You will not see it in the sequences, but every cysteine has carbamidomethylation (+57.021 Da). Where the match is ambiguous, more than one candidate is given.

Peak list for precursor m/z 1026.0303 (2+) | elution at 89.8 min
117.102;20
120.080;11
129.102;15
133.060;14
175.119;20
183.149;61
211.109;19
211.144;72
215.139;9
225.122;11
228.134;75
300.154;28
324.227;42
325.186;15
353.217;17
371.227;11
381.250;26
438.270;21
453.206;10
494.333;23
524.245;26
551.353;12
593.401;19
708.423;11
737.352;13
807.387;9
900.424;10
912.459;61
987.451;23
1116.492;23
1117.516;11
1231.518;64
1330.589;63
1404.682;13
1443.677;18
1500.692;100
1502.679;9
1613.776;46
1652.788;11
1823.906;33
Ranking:
* VQPIIGLVDESYNVAYDR - 99%
Elemental formula: C92H143N23O30 | Calculated monoisotopic mass: 2050.0371 Da | Intensity explained: 82% | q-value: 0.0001 | Precursor neutral mass: 2050.046 Da | Residues whose order the peaks leave open: V1-Q2, N13-V14, Y16-D17
Labelled peaks: {"175.12": "y1", "453.21": "y3", "524.25": "y4", "737.35": "y6", "900.42": "y7", "987.45": "y8", "1116.49": "y9", "1231.52": "y10", "1330.59": "y11", "1443.68": "y12", "1500.69": "y13", "1613.78": "y14", "807.39": "y14++", "1823.91": "y16", "912.46": "y16++", "228.13": "b2", "325.19": "b3", "438.27": "b4", "551.35": "b5", "211.11": "b2-NH3", "183.15": "internal PI-CO", "211.14": "internal PI", "324.23": "internal PII", "381.25": "internal PIIG", "494.33": "internal PIIGL", "593.40": "internal PIIGLV"}

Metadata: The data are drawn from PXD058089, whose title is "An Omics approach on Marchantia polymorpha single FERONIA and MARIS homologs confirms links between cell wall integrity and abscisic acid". The analysed material came from Marchantia polymorpha. The study compares Marchantia polymorpha knock-down mutants of the FERONIA homolog (Mpfer-1) and the MARIS homolog (Mpmri-1) with wild-type Tak-1 and Tak-2 by transcriptomics and proteomics. It asks how these cell wall integrity components regulate defense and abscisic acid responses. The sample: run type: fraction series; material: thallus with rhizoids; pooled conditions: Tak-1, Tak-2, Mpfer-1, Mpmri-1; extract: strong cation exchange fractionation; fraction: SCX fraction 6. Digestion was done with trypsin. Instrument: Q Exactive Plus; fragmentation: HCD.